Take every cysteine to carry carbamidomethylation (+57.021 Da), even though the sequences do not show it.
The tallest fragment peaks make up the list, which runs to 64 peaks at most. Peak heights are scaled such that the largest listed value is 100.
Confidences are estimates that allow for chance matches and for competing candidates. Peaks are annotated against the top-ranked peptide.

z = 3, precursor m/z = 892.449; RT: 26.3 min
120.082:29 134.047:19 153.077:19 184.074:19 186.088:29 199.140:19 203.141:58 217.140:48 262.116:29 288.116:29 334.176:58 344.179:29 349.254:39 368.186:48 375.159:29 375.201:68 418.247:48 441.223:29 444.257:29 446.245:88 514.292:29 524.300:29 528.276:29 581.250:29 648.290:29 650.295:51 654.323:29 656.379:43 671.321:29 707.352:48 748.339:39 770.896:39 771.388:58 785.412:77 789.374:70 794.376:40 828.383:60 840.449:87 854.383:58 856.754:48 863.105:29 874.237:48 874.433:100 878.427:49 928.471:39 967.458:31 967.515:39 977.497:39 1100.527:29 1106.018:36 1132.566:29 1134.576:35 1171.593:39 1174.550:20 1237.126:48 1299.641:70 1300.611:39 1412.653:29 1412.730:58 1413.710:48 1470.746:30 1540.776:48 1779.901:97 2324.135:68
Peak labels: 203.141 y2 | 334.176 y3 | 878.427 y9 | 977.497 y10 | 375.201 b3 | 446.245 b4 | 656.379 b6 | 785.412 b7 | 1100.527 b10 | 1299.641 b12 | 1412.730 b13 | 1540.776 b15 | 1779.901 b18-H2O | 2324.135 b24-H2O | 418.247 a4 | 186.088 int(GAG) | 120.082 imm. F
Proposed peptide: LFNAPIEEGEQAIGAGTVGSSEAIMLA, probable
PTMs: none
Elemental formula: C116H187N29O41S
Theoretical neutral mass: 2674.3160 Da
Share of listed intensity explained: 34%
Measured neutral mass: 2674.325 Da
Cleavage: one end was not made by the enzyme

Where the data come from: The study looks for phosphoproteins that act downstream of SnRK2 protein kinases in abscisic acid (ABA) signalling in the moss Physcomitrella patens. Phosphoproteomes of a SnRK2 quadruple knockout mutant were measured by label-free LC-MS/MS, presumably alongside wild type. Recorded for this sample: organism: Physcomitrella patens. Digestion of the proteins employed trypsin. Instrument | TripleTOF 5600.